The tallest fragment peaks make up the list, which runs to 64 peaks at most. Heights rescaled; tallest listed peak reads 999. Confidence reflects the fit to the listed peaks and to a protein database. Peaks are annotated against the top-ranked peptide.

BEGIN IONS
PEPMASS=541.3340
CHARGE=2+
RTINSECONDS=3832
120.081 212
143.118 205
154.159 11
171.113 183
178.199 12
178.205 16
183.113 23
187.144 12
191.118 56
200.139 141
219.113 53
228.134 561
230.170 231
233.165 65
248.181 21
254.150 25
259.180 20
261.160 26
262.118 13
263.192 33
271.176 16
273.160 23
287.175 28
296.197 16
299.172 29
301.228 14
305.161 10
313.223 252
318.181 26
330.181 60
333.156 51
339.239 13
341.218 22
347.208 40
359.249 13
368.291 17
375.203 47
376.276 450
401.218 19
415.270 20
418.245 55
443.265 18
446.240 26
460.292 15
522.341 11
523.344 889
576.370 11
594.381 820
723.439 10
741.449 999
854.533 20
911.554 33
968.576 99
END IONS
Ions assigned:
y1	376.276
y2	523.344
y3	594.381
y4	741.449
y5	854.533
y6	911.554
y7	968.576
b2	171.113
b3	228.134
b4	341.218
y1-NH3	359.249
y3-H2O	576.370
y4-H2O	723.439
a2	143.118
a3	200.139
a4	313.223
internal-FA-CO	191.118
internal-FA	219.113
internal-IF-CO	233.165
internal-IF	261.160
internal-GIF	318.181
internal-GGIF	375.203
F immonium	120.081
whole tag	230.170
Leading candidate: IGGIFAFK(+229.16) [0.99]
Chemical formula: C51[13C]4H85N10[15N]O11; Precursor error: -0.0 ppm; Share of listed intensity explained: 89%; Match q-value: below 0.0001; Measured neutral mass: 1080.653 Da; Order not shown by the fragments: none

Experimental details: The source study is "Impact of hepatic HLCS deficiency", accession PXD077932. The sample material stems from Mus musculus. The sample: run type: fraction series; material: liver; genotype: Hlcs floxed; time: 24 h fasted; tmt mix: eGFP-injected control and iCre-injected Hlcs liver knockout; fraction: 24. Proteins were digested with trypsin. Spectra from Orbitrap Fusion Lumos, fragmentation method HCD.